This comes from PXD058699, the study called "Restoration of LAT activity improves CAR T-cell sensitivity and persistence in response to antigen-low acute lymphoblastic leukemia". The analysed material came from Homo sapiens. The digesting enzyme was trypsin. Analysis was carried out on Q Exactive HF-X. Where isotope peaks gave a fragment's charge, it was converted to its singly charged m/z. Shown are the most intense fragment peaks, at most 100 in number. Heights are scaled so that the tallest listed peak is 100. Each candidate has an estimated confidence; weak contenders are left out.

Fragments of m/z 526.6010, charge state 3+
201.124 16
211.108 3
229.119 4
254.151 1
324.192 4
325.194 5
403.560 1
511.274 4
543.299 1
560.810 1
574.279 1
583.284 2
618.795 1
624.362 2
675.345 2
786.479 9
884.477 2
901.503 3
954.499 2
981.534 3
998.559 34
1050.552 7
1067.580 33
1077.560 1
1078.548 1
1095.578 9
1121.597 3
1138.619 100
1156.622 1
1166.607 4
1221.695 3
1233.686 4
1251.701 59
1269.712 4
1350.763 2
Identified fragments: 325.194 -> y3 | 511.274 -> y4 | 624.362 -> y5 | 786.479 -> y6 | 901.503 -> y7 | 998.559 -> y8 | 583.284 -> y9²⁺ | 618.795 -> y10²⁺ | 675.345 -> y11²⁺ | 229.119 -> b2 | 884.477 -> y7-NH3 | 981.534 -> y8-NH3 | 1067.580 -> y9-H3PO4 | 574.279 -> y9-H2O²⁺ | 1138.619 -> y10-H3PO4 | 1251.701 -> y11-H3PO4 | 1350.763 -> y12-H3PO4 | 211.108 -> b2-H2O | 324.192 -> b3-H2O | 201.124 -> a2
Best match: EVLAS(ph)PDR(+6)LWGSR(+6)
Probability: 0.99
Elemental formula: C53[13C]12H105N20O23P; Error: +0.6 ppm; Matched intensity: 87%; Cleavages seen: 9 of 12; From protein: 182 kDa tankyrase-1-binding protein (TNKS1BP1, Q9C0C2); Residues: 174-186; Species: Homo sapiens; Observed mass: 1576.781 Da; Order not fixed by the main ion series: E1-V2, G11-R13